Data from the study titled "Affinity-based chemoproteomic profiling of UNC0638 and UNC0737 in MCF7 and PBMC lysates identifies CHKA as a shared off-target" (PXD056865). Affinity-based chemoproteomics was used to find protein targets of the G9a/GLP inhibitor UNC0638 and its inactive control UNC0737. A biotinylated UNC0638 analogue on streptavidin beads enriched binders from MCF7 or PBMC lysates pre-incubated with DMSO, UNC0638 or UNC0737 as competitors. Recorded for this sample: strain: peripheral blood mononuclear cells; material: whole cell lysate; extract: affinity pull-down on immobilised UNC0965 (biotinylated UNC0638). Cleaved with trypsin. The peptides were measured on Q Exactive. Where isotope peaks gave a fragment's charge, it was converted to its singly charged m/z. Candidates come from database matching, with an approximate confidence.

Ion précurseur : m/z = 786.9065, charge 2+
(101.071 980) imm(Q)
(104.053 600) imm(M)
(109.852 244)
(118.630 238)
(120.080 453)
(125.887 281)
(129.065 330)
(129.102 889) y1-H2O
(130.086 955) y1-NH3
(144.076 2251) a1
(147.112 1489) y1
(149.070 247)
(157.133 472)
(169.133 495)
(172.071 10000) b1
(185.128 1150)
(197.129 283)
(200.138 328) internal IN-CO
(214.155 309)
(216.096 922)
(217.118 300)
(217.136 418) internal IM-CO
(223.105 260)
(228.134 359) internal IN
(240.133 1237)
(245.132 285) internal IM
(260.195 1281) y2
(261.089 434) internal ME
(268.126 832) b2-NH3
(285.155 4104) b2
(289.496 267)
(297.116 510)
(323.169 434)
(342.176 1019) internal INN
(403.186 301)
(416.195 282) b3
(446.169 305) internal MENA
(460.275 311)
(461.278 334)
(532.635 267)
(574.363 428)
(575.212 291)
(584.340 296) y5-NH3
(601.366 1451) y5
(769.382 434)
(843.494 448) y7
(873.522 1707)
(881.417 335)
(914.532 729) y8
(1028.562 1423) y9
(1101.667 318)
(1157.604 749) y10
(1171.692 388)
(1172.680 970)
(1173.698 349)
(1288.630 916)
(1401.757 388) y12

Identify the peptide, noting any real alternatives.
[+43.0058]-QIMENAEINNIIK (confidence 0.90)

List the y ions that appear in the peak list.
y1, y2, y5, y7, y8, y9, y10 and y12.

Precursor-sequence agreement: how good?
Error +0.4 ppm vs. calculated m/z 786.9061.

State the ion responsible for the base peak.
That peak, m/z 172.071, is b1: the first residue (Q), charge 1+.

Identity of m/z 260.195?
What appears at m/z 260.195 is y2, namely the last 2 residues (IK), charge 1+.